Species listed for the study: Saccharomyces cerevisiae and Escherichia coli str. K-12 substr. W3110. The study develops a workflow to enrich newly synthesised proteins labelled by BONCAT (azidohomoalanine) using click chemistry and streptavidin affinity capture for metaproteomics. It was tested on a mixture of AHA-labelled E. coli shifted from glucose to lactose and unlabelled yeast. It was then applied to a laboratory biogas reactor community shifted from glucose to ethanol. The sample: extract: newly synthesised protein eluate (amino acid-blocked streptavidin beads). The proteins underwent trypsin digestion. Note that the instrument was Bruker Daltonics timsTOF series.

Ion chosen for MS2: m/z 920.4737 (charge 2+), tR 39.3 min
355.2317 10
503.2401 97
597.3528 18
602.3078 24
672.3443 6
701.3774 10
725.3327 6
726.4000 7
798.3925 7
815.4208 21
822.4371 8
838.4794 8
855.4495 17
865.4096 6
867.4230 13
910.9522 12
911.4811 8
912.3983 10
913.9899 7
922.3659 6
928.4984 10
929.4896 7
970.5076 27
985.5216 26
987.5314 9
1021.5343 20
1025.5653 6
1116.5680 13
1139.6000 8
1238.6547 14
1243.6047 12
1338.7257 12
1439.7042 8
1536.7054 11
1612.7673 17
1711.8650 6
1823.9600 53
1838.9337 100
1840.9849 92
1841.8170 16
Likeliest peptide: LIQLEEEGLNVVPC[Carbamidomethyl]AR (prob. 0.90)
Molecular formula: C79H134N22O26S | Calculated mass: 1838.9560 Da | Precursor error: -12.6 ppm | Explained intensity: 38% | Bond coverage: 9 of 15 | From protein: Formate-dependent phosphoribosylglycinamide formyltransferase (purT, Q8XCJ9) | Position in protein: 91-106 | Protein's organism: Escherichia coli | Measured neutral mass: 1838.933 Da | Specificity: one end was not made by the enzyme
Labelled peaks:
b3	355.23
y4	503.24
b5	597.35
y5	602.31
y6	701.38
b6	726.40
y7-NH3	798.39
y7	815.42
b7	855.45
prec-H2O 2+	911.48
y8	928.50
y9	985.52
b9	1025.57
b10	1139.60
b11	1238.65
y11	1243.60